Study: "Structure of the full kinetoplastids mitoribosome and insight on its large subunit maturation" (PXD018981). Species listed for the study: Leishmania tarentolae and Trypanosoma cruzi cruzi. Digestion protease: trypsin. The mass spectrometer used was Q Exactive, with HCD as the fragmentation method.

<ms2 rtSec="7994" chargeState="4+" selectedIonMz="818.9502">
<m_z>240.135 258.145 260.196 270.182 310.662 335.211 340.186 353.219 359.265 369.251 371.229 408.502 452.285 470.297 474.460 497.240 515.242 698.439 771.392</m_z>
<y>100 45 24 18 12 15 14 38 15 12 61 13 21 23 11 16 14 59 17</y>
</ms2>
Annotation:
240.135: b2-18
371.229: b3
698.439: y6
258.145: b2
353.219: b3-18
260.196: y2
470.297: b4
452.285: b4-18
359.265: y3
340.186: PLE internal
Likeliest peptide: EKLVLDGTQLVELDHIDRASQVDPLEVLK
Estimated confidence: 60%
Observed mass: 3271.772 Da